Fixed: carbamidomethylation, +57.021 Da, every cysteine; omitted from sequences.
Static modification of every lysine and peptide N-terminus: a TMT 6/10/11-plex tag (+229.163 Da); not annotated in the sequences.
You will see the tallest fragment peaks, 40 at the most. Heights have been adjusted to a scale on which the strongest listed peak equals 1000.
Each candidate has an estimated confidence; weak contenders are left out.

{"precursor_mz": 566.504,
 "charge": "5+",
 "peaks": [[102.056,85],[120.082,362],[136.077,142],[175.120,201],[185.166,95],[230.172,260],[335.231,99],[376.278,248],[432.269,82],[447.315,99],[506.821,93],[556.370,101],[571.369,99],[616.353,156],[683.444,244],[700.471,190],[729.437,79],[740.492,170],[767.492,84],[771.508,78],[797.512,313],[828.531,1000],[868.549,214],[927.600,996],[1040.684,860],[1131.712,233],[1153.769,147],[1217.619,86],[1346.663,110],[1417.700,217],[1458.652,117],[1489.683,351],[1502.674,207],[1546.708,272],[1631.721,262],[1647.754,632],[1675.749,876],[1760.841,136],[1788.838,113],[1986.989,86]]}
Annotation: 175.120 [y1], 700.471 [y4], 771.508 [y5], 828.531 [y6], 927.600 [y7], 1040.684 [y8], 1153.769 [y9], 1986.989 [y16], 432.269 [b2], 616.353 [b4], 729.437 [b5], 1489.683 [b11], 1546.708 [b12], 1675.749 [b13], 1788.838 [b14], 683.444 [y4-NH3], 1647.754 [a13], 1760.841 [a14], 102.056 [immonium E], 136.077 [immonium Y], 230.172 [cleaved tag]
Suggested sequence: TTPSIIAYMEDGEILVGAPAKR and a calcium ion in place of two protons (+37.947 Da), position not fixed by the fragments, 90%
Species: Cupriavidus necator

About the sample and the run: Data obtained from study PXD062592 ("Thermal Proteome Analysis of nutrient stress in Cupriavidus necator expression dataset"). Sample source (organism): Cupriavidus necator H16. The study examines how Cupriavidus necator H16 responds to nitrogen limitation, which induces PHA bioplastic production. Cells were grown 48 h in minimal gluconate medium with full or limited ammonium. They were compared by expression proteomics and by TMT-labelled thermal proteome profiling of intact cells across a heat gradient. Recorded for this sample: strain: H16; material: cells. Protease: trypsin. MS used: Q Exactive. Charge deconvolution was applied to those fragments whose charge was readable.